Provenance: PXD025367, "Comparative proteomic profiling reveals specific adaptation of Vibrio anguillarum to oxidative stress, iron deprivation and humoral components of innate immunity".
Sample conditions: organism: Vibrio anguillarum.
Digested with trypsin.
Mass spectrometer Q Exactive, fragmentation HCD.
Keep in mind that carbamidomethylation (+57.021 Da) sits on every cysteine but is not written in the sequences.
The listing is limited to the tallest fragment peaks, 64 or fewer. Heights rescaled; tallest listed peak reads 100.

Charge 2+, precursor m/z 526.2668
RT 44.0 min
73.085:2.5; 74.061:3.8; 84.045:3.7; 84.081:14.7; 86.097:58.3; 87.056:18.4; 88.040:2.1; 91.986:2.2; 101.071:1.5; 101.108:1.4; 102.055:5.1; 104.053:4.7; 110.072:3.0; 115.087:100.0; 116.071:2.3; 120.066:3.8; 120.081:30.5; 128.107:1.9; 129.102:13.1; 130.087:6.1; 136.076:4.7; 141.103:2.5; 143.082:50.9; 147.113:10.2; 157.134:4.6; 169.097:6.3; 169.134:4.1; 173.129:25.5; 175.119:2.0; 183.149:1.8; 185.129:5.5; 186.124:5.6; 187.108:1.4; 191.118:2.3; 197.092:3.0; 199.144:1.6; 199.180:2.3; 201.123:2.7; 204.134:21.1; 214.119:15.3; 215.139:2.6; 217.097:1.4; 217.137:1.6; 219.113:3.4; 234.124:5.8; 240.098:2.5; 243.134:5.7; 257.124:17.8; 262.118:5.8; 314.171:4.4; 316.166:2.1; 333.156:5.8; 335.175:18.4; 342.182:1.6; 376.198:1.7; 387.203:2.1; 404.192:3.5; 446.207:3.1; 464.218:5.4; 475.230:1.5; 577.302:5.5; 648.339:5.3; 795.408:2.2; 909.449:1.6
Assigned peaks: 147.11 -> y(1) +K, 204.13 -> y(2) +G, 335.18 -> y(3) +M, 464.22 -> y(4) +E, 577.30 -> y(5) +L, 648.34 -> y(6) +A, 795.41 -> y(7) +F, 909.45 -> y(8) +N, 143.08 -> b(1) +[+43.0058]-V, 257.12 -> b(2) +N, 404.19 -> b(3) +F, 475.23 -> b(4) +A, 129.10 -> y(1)-H2O, 130.09 -> y(1)-NH3, 186.12 -> y(2)-H2O, 187.11 -> y(2)-NH3, 446.21 -> y(4)-H2O, 240.10 -> b(2)-NH3, 115.09 -> a(1), 376.20 -> a(3), 157.13 -> internal AL-CO, 185.13 -> internal AL, 191.12 -> internal FA-CO, 215.14 -> internal LE-CO, 219.11 -> internal FA, 234.12 -> internal NF-CO, 243.13 -> internal LE, 262.12 -> internal NF, 314.17 -> internal ALE, 333.16 -> internal NFA, 84.05 -> immonium E-H2O, 84.08 -> immonium K-NH3, 86.10 -> immonium L/I, 87.06 -> immonium N, 101.11 -> immonium K, 102.06 -> immonium E, 104.05 -> immonium M, 120.08 -> immonium F
Candidates:
1. [+43.0058]-VNFALEMGK (prob. 90%)
PTMs: carbamylation on the N-terminus | Chemical formula: C46H74N12O14S | Calculated monoisotopic mass: 1050.5168 Da | Matched intensity: 82% | Backbone bonds with an ion: 8 of 8 | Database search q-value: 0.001 | Observed mass: 1050.519 Da | Stretches of unproven order: none